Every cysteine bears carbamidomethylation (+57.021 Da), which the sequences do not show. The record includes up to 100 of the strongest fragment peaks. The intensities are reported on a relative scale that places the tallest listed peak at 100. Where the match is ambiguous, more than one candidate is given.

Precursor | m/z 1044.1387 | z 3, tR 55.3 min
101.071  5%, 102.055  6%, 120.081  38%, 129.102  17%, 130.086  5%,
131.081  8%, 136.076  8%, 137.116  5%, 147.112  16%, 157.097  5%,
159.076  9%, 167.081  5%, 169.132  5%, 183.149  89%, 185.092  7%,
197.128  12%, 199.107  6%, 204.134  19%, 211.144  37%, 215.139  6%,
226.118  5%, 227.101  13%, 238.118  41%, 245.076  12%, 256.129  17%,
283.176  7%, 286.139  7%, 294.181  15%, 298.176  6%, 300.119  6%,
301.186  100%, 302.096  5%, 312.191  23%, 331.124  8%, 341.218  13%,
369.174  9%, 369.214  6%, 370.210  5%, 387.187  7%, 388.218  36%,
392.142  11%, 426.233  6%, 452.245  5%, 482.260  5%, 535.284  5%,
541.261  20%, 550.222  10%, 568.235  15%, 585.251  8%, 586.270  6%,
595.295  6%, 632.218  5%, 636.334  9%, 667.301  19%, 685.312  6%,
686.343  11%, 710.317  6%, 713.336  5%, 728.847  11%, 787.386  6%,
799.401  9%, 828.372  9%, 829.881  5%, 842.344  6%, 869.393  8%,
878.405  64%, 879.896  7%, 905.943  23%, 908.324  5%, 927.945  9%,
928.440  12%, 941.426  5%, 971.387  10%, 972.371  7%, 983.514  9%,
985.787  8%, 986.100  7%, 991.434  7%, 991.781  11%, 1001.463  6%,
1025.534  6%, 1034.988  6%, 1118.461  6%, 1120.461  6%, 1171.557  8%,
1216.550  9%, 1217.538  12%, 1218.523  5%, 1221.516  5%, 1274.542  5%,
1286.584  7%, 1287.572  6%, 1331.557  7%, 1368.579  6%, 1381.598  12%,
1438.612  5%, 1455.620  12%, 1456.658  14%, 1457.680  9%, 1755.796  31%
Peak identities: 301.186 (y3), 183.149 (int PI-CO), 878.405 (y16^2+), 238.118 (b3-H2O), 120.081 (Imm-F), 211.144 (int PI), 388.218 (y4), 1755.796 (y16), 312.191 (int PIT), 541.261 (int PITND), 204.134 (y2), 256.129 (b3), 129.102 (y1-H2O), 147.112 (y1), 294.181 (int PIT-H2O), 341.218 (a4), 928.440 (y8), 197.128 (int VP), 1455.620 (b14-NH3), 245.076 (int ED), 1381.598 (y25^2+), 728.847 (y13^2+), 392.142 (int DEF), 927.945 (y17^2+), 159.076 (b2), 636.334 (y6), 799.401 (y7), 1216.550 (y22^2+), 869.393 (y16-H2O^2+), 331.124 (int TND), 1171.557 (y10), 585.251 (int PSDGLD), 131.081 (a2), 136.076 (Imm-Y), 1286.584 (y11), 283.176 (y3-H2O), 286.139 (int DGL), 185.092 (int SP), 369.214 (b4), 300.119 (int PSD), 298.176 (int SPI), 426.233 (int PITN), 1001.463 (y18^2+), 102.055 (Imm-E), 215.139 (int IT), 370.210 (y4-H2O), 829.881 (y15^2+), 157.097 (int SP-CO), 535.284 (y5), 130.086 (y1-NH3), 452.245 (b5-H2O), 167.081 (int SP-H2O), 302.096 (int DGE), 169.132 (int VP-CO)
Proposed sequence: ASPITNDGEDEFVPSDGLDKDEYTFSPGK (0.99)
Modified residues: none
Calculated monoisotopic mass: 3129.3938 Da
Precursor error: +0.1 ppm
Bonds covered: 19 of 28
Protein: DNA topoisomerase 2-beta (TOP2B, Q02880)
Position in protein: 1399-1427
Residues whose order the peaks leave open: A1-S2, T5-D7, G8-E11, S15-D16, G17-L18, K20-D21

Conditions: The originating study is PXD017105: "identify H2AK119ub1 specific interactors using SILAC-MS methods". The sample originates from Homo sapiens. Digestion enzyme: trypsin. Instrument: Q Exactive, HCD.